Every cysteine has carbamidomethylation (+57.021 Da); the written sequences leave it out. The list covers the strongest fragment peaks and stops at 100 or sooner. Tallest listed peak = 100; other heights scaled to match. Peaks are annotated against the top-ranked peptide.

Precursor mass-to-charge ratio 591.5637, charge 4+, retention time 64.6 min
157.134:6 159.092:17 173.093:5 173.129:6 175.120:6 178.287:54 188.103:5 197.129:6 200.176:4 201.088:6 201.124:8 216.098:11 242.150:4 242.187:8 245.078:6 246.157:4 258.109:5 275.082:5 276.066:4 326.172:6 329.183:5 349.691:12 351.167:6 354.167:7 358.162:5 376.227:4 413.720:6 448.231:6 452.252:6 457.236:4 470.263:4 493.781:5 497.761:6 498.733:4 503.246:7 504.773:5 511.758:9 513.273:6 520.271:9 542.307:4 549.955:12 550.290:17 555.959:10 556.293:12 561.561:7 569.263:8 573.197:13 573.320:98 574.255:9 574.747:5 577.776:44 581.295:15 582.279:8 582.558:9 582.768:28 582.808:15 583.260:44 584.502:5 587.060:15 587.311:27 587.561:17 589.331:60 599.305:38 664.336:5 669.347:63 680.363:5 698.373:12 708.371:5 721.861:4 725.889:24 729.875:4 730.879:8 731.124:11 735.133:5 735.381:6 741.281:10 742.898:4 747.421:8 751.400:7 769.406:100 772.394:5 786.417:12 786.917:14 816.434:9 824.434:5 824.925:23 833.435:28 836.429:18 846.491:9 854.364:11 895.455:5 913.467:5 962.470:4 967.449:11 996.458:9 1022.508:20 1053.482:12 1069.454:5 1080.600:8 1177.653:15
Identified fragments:
175.12,y1
747.42,y6
846.49,y7
1080.60,y9
1177.65,y10
589.33,y10^2+
669.35,y11^2+
725.89,y12^2+
769.41,y13^2+
513.27,y13^3+
833.44,y14^2+
555.96,y14^3+
242.15,b2
470.26,b4
599.31,b5
698.37,b6
913.47,b8
824.43,y14-H2O^2+
824.93,y14-NH3^2+
452.25,b4-H2O
581.30,b5-H2O
582.28,b5-NH3
680.36,b6-H2O
895.46,b8-H2O
587.06,precursor-H2O^4+
587.31,precursor-NH3^4+
329.18,internal QSI
358.16,internal LDE
556.29,y14^3+ isotope
587.56,precursor-NH3^4+ isotope
Leading candidate: QLLDEVQSICPPHVTIMQVR
Match probability: 99%
Modifications: only the fixed ones | Molecular formula: C102H171N29O31S2 | Share of listed intensity explained: 42% | Source protein: UTP--glucose-1-phosphate uridylyltransferase (galU, P0AEP5) | Protein positions: 89-108 | Species: Escherichia coli | Residues the ladder does not order: Q1-L2, L3-D4, P12-H13, T15-V19

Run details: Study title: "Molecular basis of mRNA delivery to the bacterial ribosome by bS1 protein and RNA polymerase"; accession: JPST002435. Sampled organism(s): Escherichia coli. Peptides were produced with trypsin as the protease. Spectra from Orbitrap Fusion Lumos, fragmentation method HCD.